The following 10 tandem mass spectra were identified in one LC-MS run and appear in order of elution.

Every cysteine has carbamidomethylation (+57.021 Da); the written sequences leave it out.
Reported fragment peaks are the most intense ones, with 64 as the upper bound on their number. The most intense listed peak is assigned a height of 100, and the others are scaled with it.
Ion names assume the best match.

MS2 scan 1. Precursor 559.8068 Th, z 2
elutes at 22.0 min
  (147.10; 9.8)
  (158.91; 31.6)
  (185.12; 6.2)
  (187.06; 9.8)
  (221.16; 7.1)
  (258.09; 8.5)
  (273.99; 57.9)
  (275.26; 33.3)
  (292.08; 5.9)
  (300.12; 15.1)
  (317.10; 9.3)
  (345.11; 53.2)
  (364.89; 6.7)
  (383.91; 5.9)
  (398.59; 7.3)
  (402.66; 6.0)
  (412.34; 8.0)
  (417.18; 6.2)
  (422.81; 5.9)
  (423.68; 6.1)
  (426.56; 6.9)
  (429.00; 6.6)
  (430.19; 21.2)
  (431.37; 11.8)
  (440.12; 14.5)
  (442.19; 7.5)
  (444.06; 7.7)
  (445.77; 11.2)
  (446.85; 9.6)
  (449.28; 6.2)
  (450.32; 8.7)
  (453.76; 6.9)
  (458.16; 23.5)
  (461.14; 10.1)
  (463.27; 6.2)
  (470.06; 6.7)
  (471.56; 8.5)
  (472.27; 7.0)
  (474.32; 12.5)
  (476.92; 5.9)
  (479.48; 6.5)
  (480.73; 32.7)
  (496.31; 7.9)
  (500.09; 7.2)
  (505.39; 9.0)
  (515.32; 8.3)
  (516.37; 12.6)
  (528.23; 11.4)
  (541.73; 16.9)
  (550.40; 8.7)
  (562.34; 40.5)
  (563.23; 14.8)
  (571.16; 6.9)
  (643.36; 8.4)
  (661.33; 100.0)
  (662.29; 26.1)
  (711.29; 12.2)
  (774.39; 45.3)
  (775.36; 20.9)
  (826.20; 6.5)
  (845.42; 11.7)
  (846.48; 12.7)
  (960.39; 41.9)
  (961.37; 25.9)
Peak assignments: 147.10 is y1 | 275.26 is y2 | 461.14 is y4 | 562.34 is y5 | 661.33 is y6 | 774.39 is y7 | 845.42 is y8 | 960.39 is y9 | 480.73 is y9^2 | 516.37 is y10^2 | 158.91 is b2 | 273.99 is b3 | 345.11 is b4 | 458.16 is b5 | 258.09 is y2-NH3 | 643.36 is y6-H2O | 440.12 is b5-H2O | 711.29 is b8-H2O | 317.10 is a4 | 430.19 is a5 | 563.23 is y5 isotope | 662.29 is y6 isotope | 775.36 is y7 isotope | 961.37 is y9 isotope
Potential peptides:
  SADAIVTADKK (very high, 99%)
Theoretical neutral mass: 1117.5979 Da
Precursor mass error: +1.0 ppm
From protein: 4-phosphoerythronate dehydrogenase (pdxB, D6GQH3)

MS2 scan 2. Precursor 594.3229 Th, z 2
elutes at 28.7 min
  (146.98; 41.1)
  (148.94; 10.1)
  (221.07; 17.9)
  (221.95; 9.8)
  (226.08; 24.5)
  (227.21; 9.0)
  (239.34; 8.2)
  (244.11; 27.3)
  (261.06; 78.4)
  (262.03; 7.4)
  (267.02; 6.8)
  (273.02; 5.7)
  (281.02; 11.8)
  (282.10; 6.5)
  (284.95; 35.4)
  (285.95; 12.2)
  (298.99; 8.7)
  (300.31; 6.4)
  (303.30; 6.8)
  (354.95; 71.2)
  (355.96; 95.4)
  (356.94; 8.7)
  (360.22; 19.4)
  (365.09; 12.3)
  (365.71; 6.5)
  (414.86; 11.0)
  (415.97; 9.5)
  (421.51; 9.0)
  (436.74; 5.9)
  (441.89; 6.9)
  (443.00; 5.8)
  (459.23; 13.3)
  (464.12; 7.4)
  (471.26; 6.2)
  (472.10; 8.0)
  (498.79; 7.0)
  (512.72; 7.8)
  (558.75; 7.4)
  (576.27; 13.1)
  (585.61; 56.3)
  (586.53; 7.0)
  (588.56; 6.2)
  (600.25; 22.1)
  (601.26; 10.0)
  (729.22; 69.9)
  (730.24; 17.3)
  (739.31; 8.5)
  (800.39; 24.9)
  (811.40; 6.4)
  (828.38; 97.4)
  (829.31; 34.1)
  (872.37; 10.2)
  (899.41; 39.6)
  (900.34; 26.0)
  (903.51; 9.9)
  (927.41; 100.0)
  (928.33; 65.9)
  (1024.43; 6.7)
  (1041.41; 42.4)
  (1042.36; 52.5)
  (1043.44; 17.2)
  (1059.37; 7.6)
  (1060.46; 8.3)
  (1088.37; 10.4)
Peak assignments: 146.98 is y1 | 261.06 is y2 | 360.22 is y3 | 459.23 is y4 | 244.11 is b2 | 471.26 is b4 | 600.25 is b5 | 729.22 is b6 | 365.09 is b6^2 | 828.38 is b7 | 414.86 is b7^2 | 927.41 is b8 | 1041.41 is b9 | 226.08 is b2-H2O | 811.40 is b7-NH3 | 1024.43 is b9-NH3 | 800.39 is a7 | 585.61 is p-H2O^2 | 601.26 is b5 isotope | 730.24 is b6 isotope | 829.31 is b7 isotope | 928.33 is b8 isotope
Potential peptides:
  RSNLEEVVNK (very high, 99%)
Theoretical neutral mass: 1186.6306 Da
Precursor mass error: +0.5 ppm
From protein: Multifunctional fusion protein (secD, E8RKA1)

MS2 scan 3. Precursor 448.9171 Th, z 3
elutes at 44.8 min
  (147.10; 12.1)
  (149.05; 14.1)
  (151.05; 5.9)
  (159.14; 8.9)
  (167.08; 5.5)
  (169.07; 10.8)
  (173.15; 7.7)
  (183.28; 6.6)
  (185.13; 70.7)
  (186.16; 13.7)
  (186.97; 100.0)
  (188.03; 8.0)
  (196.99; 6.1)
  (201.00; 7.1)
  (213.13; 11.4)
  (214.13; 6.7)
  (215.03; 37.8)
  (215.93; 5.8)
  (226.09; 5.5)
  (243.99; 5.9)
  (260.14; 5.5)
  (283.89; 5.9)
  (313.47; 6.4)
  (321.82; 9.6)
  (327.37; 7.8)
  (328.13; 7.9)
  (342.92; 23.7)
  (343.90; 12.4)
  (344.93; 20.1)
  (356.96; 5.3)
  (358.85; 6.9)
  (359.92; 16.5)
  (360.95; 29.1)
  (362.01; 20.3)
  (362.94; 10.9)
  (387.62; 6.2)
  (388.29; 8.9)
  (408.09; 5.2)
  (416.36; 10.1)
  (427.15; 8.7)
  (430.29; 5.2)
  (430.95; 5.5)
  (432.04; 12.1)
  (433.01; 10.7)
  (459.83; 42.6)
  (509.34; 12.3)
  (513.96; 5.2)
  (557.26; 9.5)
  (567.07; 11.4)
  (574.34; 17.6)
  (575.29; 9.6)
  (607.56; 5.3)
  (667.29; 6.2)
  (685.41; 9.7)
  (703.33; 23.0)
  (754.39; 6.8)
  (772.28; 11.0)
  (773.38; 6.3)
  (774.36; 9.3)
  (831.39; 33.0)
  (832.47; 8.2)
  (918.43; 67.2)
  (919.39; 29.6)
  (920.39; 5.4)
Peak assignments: 147.10 is y1 | 260.14 is y2 | 388.29 is y3 | 574.34 is y5 | 703.33 is y6 | 774.36 is y7 | 387.62 is y7^2 | 831.39 is y8 | 416.36 is y8^2 | 918.43 is y9 | 459.83 is y9^2 | 509.34 is y10^2 | 567.07 is y11^2 | 213.13 is b2 | 328.13 is b3 | 427.15 is b4 | 321.82 is b7^2 | 557.26 is y5-NH3 | 185.13 is a2 | 832.47 is y8 isotope | 919.39 is y9 isotope
Potential peptides:
  LVDVSGAEADKLK (very high, 99%)
Theoretical neutral mass: 1343.7296 Da
Precursor mass error: -0.1 ppm
From protein: TRAP transporter solute receptor, TAXI family (HMPREF0389_00704, D6GPT1)

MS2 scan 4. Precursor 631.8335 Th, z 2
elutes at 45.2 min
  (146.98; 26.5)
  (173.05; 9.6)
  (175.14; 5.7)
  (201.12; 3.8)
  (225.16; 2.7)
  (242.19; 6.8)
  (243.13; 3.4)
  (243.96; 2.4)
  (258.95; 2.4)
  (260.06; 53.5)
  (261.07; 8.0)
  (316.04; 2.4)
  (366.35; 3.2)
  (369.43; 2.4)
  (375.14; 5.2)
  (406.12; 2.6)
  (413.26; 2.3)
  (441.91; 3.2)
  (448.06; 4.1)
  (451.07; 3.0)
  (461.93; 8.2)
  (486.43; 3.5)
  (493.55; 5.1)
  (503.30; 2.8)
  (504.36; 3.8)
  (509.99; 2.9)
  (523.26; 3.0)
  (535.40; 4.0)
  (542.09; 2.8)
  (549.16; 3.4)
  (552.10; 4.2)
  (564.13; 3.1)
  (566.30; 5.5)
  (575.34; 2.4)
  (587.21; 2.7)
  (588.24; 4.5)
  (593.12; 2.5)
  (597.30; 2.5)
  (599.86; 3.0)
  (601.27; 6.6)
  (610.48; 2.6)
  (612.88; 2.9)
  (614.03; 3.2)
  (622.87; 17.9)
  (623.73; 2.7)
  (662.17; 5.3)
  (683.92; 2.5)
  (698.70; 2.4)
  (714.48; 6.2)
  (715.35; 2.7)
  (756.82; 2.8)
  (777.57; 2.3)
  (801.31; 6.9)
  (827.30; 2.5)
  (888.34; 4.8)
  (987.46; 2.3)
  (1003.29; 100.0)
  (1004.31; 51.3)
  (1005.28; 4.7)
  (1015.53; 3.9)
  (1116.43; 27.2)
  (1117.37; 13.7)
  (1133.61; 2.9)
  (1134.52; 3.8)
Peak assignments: 146.98 is y1 | 260.06 is y2 | 375.14 is y3 | 549.16 is y5 | 662.17 is y6 | 588.24 is y10^2 | 201.12 is b2 | 601.27 is b5 | 801.31 is b7 | 888.34 is b8 | 1003.29 is b9 | 1116.43 is b10 | 173.05 is a2 | 622.87 is p-H2O^2 | 1004.31 is b9 isotope | 1117.37 is b10 isotope
Potential peptides:
  SLERDISSDLK (very high, 99%)
Theoretical neutral mass: 1261.6514 Da
Precursor mass error: +0.8 ppm
From protein: Copper amine oxidase-like N-terminal domain-containing protein (HMPREF0389_01489, D6GTQ0)

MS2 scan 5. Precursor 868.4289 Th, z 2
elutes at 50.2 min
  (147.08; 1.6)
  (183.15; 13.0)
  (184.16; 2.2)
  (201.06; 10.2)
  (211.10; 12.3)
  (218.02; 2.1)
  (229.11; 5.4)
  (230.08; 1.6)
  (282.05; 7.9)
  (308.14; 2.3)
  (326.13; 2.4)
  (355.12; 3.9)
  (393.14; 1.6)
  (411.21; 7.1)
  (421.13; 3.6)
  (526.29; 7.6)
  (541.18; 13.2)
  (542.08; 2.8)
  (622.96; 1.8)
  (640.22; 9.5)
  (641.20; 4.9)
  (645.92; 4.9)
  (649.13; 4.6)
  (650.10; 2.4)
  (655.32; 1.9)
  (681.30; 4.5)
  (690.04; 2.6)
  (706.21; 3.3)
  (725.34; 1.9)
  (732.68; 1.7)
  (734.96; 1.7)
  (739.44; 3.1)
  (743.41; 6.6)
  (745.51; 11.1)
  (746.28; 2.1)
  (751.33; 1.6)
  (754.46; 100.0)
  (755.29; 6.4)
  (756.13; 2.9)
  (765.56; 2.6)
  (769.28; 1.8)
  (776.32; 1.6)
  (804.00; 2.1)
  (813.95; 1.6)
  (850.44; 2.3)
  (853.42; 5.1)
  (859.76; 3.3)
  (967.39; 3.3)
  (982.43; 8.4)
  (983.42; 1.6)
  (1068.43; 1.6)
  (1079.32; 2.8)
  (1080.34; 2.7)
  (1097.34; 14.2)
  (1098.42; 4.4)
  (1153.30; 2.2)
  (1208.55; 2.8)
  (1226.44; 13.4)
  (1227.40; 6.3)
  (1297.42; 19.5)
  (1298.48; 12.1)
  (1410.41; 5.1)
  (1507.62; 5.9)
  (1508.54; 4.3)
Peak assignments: 147.08 is y1 | 218.02 is y2 | 355.12 is y3 | 541.18 is y5 | 640.22 is y6 | 739.44 is y7 | 853.42 is y8 | 982.43 is y9 | 1097.34 is y10 | 1226.44 is y11 | 1297.42 is y12 | 649.13 is y12^2 | 1410.41 is y13 | 1507.62 is y14 | 804.00 is y15^2 | 229.11 is b2 | 326.13 is b3 | 1208.55 is y11-H2O | 745.51 is y14-H2O^2 | 211.10 is b2-H2O | 308.14 is b3-H2O | 421.13 is b4-H2O | 411.21 is a4 | 201.06 is a2 or y2-NH3 | 754.46 is y14^2 or b7 | 542.08 is y5 isotope | 641.20 is y6 isotope | 983.42 is y9 isotope | 1098.42 is y10 isotope | 1227.40 is y11 isotope | 1298.48 is y12 isotope | 1508.54 is y14 isotope
Potential peptides:
  EVPLAEDENVVGEHAK (very high, 99%)
Theoretical neutral mass: 1734.8424 Da
Precursor mass error: +0.5 ppm
From protein: Phosphoglycerate kinase (pgk, D6GSK8)

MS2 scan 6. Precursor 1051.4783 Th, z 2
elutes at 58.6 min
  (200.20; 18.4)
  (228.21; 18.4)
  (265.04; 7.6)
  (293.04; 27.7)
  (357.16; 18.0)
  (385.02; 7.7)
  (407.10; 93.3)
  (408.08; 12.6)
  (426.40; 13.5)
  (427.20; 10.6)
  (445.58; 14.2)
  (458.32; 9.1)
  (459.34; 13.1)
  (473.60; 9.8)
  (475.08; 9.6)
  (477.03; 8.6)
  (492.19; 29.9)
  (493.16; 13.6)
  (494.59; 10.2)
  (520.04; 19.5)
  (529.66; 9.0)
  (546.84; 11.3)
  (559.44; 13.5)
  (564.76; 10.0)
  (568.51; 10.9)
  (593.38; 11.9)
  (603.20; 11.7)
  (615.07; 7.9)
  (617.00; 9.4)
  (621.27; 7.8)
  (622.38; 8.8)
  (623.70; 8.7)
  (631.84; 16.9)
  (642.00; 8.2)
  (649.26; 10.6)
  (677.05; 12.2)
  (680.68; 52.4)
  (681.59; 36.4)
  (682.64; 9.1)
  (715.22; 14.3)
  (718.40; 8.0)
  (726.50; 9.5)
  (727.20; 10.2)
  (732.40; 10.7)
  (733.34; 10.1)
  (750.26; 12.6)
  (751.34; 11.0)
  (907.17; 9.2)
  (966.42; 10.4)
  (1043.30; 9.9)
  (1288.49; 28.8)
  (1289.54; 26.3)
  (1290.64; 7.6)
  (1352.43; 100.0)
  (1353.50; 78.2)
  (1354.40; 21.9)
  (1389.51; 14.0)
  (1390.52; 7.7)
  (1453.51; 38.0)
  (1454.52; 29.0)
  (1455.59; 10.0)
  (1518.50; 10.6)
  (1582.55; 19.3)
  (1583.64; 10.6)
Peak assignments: 966.42 is y8 | 1352.43 is y12 | 1453.51 is y13 | 727.20 is y13^2 | 1582.55 is y14 | 293.04 is b2 | 407.10 is b3 | 520.04 is b4 | 649.26 is b5 | 750.26 is b6 | 265.04 is a2 | 492.19 is a4 | 621.27 is a5 | 408.08 is b3 isotope | 1353.50 is y12 isotope | 1454.52 is y13 isotope | 1583.64 is y14 isotope
Potential peptides:
  YENIETPSSDTETM(ox)EIVK (high, 90%)
Theoretical neutral mass: 2100.9409 Da
Precursor mass error: +0.5 ppm
From protein: Ribosome hibernation promoting factor (hpf, D6GT75)

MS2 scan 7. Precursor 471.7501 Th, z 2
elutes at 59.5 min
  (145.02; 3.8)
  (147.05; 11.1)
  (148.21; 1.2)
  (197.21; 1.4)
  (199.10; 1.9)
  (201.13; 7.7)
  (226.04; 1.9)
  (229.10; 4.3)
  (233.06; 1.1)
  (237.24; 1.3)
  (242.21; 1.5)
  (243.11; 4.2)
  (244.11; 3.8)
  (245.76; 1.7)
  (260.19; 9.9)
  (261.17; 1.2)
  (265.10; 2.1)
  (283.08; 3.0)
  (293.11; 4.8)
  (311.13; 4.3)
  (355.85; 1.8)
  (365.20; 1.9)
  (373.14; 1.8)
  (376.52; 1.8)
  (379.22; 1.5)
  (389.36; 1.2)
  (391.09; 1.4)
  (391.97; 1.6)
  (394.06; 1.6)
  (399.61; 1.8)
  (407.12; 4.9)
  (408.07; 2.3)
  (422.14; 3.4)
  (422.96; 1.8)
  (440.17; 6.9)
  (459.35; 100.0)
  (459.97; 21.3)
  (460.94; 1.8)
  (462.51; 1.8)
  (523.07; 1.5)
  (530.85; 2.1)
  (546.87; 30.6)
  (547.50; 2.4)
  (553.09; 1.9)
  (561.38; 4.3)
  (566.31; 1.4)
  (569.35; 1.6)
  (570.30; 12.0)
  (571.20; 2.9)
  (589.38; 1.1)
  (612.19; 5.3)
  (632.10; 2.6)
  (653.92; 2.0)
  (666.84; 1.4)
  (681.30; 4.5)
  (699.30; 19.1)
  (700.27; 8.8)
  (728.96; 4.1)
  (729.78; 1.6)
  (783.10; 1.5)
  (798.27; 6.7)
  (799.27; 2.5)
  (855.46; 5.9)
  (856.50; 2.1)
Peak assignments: 147.05 is y1 | 260.19 is y2 | 407.12 is y3 | 570.30 is y4 | 699.30 is y5 | 855.46 is y7 | 145.02 is b2 | 244.11 is b3 | 243.11 is y2-NH3 | 681.30 is y5-H2O | 571.20 is y4 isotope | 700.27 is y5 isotope | 856.50 is y7 isotope
Potential peptides:
  SGVEYFLK (very high, 99%)
Theoretical neutral mass: 941.4858 Da
Precursor mass error: -0.2 ppm
From protein: Phosphoribosylamine--glycine ligase (purD, D6GSD6)

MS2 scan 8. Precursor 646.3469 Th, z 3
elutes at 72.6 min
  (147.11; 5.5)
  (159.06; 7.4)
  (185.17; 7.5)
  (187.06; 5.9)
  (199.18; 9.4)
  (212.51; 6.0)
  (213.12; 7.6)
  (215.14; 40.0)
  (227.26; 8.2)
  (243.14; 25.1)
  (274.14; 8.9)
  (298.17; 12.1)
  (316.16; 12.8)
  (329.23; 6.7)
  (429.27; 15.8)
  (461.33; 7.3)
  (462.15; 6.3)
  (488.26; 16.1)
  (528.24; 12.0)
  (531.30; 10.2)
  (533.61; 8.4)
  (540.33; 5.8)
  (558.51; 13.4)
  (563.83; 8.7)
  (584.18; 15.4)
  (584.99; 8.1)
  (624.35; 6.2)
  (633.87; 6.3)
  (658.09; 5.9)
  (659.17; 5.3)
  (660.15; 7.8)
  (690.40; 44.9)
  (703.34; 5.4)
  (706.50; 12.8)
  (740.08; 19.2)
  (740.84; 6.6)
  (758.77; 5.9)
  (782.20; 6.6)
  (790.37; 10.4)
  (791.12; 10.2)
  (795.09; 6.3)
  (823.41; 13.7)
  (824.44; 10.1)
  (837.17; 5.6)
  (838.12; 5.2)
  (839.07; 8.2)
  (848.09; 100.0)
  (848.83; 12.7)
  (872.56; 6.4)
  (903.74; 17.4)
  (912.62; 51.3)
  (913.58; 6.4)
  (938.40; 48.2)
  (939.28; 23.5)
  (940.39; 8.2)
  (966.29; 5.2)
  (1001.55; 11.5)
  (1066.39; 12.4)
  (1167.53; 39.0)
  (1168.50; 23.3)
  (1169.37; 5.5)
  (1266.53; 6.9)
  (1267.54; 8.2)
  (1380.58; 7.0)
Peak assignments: 488.26 is y4 | 823.41 is y7 | 938.40 is y8 | 1066.39 is y9 | 533.61 is y9^2 | 1167.53 is y10 | 584.18 is y10^2 | 1266.53 is y11 | 633.87 is y11^2 | 690.40 is y12^2 | 740.08 is y13^2 | 790.37 is y14^2 | 848.09 is y15^2 | 912.62 is y16^2 | 243.14 is b2 | 540.33 is b5-H2O | 215.14 is a2 | 939.28 is y8 isotope | 1168.50 is y10 isotope
Potential peptides:
  IEDTVLVTKDGYDLISR (very high, 99%)
Theoretical neutral mass: 1936.0153 Da
Precursor mass error: +1.8 ppm
From protein: Creatinase (HMPREF0389_01538, D6GTU9)

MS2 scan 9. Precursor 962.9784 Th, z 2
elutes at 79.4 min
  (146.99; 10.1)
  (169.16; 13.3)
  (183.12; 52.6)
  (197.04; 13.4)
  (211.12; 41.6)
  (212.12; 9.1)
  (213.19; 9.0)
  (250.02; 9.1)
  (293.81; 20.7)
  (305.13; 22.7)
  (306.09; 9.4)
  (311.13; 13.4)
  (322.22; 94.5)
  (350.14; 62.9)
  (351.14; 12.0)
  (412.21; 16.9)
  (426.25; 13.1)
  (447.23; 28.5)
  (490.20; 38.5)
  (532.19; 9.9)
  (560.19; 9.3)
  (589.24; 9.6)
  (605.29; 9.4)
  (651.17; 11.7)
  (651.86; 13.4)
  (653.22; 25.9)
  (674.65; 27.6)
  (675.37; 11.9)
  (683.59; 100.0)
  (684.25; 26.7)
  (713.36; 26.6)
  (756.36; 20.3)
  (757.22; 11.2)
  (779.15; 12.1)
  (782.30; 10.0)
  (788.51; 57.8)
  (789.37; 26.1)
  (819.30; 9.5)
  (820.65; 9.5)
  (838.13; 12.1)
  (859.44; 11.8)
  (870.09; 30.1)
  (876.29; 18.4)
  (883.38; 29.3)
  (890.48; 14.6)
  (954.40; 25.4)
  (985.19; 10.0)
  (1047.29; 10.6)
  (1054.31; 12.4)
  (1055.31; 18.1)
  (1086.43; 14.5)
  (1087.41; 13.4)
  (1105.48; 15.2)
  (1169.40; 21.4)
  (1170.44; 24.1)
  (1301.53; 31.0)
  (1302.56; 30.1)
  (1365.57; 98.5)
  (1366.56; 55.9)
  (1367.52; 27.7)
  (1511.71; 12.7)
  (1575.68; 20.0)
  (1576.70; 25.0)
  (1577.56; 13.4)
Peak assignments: 146.99 is y1 | 490.20 is y4 | 653.22 is y5 | 782.30 is y6 | 883.38 is y7 | 1055.31 is y9 | 1169.40 is y10 | 1365.57 is y12 | 683.59 is y12^2 | 1575.68 is y14 | 788.51 is y14^2 | 870.09 is y15^2 | 350.14 is b2 | 447.23 is b3 | 560.19 is b4 | 756.36 is b6 | 322.22 is a2 | 532.19 is a4 | 351.14 is b2 isotope | 757.22 is b6 isotope | 1366.56 is y12 isotope
Potential peptides:
  WYPLPVNTATEYPVM(ox)K (very high, 99%)
Theoretical neutral mass: 1923.9441 Da
Precursor mass error: -0.9 ppm
From protein: Modulator of DNA gyrase family protein (HMPREF0389_01309, D6GT71)

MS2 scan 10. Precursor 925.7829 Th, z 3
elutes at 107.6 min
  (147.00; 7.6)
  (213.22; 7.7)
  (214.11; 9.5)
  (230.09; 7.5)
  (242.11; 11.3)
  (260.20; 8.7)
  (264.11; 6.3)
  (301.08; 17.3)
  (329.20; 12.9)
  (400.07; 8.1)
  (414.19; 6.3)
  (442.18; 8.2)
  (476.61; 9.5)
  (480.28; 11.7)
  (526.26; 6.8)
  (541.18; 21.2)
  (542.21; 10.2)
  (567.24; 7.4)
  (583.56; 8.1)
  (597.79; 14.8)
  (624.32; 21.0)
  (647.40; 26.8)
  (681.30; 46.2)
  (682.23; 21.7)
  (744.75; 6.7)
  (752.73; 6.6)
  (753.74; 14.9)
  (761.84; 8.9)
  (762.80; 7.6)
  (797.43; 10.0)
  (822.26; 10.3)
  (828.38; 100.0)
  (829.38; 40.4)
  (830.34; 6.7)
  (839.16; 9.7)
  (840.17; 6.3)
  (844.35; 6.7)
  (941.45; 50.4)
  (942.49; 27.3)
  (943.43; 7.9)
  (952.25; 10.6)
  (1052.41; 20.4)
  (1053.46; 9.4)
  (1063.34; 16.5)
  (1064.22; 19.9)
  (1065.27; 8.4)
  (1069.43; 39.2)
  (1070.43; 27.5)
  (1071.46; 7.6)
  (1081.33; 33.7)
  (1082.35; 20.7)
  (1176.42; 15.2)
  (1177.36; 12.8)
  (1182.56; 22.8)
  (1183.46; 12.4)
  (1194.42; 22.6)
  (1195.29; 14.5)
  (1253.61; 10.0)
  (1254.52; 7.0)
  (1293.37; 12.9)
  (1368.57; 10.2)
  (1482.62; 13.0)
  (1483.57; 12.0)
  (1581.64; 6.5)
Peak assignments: 147.00 is y1 | 260.20 is y2 | 480.28 is y4 | 567.24 is y5 | 624.32 is y6 | 681.30 is y7 | 828.38 is y8 | 941.45 is y9 | 1069.43 is y10 | 1182.56 is y11 | 1253.61 is y12 | 1368.57 is y13 | 1482.62 is y14 | 1581.64 is y15 | 839.16 is b7 | 952.25 is b8 | 476.61 is b8^2 | 1081.33 is b9 | 541.18 is b9^2 | 1194.42 is b10 | 597.79 is b10^2 | 1293.37 is b11 | 647.40 is b11^2 | 761.84 is b13^2 | 797.43 is b14^2 | 242.11 is y2-H2O | 1052.41 is y10-NH3 | 822.26 is b7-NH3 | 1063.34 is b9-H2O | 1064.22 is b9-NH3 | 1176.42 is b10-H2O | 752.73 is b13-H2O^2 | 264.11 is a2 | 682.23 is y7 isotope | 829.38 is y8 isotope | 840.17 is b7 isotope | 942.49 is y9 isotope | 1053.46 is y10-NH3 isotope | 1065.27 is b9-NH3 isotope | 1070.43 is y10 isotope | 1082.35 is b9 isotope | 1183.46 is y11 isotope | 1195.29 is b10 isotope | 1254.52 is y12 isotope | 1483.57 is y14 isotope
Potential peptides:
  QYASDNCLEIVNDALQIFGGSGYLK (very high, 99%)
Theoretical neutral mass: 2774.3221 Da
Precursor mass error: +1.7 ppm
From protein: Rubredoxin (HMPREF0389_01462, D6GTM4)

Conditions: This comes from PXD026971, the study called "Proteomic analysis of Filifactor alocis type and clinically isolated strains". Sample: Filifactor alocis. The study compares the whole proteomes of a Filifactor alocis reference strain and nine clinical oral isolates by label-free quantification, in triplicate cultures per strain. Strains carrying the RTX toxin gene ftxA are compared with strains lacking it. Sample details: material: cells; medium: fastidious anaerobe agar; time: 3 days; extract: tryptic digest (PreOmics iST). Digested with trypsin. Tandem mass spectra were obtained on Orbitrap Fusion by means of HCD fragmentation. Expect fragment mass errors of up to 0.5 m/z.